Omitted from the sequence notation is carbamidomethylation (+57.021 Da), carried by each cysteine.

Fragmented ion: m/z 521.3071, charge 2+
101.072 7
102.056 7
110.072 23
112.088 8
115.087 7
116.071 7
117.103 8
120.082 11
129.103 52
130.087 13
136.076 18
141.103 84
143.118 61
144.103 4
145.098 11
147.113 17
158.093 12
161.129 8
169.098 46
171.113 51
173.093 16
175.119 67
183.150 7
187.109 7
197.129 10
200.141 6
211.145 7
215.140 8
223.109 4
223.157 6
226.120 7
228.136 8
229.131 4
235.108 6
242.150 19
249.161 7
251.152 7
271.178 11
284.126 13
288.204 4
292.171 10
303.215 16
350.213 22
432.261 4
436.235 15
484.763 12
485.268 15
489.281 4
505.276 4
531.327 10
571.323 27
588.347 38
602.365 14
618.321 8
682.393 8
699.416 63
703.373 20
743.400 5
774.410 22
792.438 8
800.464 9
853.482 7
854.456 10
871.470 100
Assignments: [(147.113, "y1 +K"), (303.215, "y2 +R"), (531.327, "y4 +LD"), (602.365, "y5 +A"), (699.416, "y6 +P"), (350.213, "y6 2+"), (800.464, "y7 +T"), (171.113, "b2 +GI"), (242.150, "b3 +A"), (129.103, "y1-H2O"), (130.087, "y1-NH3"), (682.393, "y6-NH3"), (853.482, "y8-H2O"), (143.118, "a2"), (112.088, "immonium R-NH3")]
Top hit: GIATPALDRK (prob. 0.99)
Modified residues: none
Matched intensity: 33%
Bond coverage: 7 of 9
From protein: V-type proton ATPase catalytic subunit A (vma-1, P11592)
Organism: Neurospora crassa
Observed mass: 1040.600 Da
Order not shown by the fragments: G1-I2, L7-D8

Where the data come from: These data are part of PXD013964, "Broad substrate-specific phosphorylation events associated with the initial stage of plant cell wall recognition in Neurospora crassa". The sample comes from Neurospora crassa. The sample: strain: FGSC 2489; genotype: wild type; medium: Vogel's salts, pre-grown on 2% sucrose; treatment: cellobiose; dose: 0.5%; time: 2 minute. Proteolysis was carried out with trypsin. The experiment used Q Exactive as its mass spectrometer.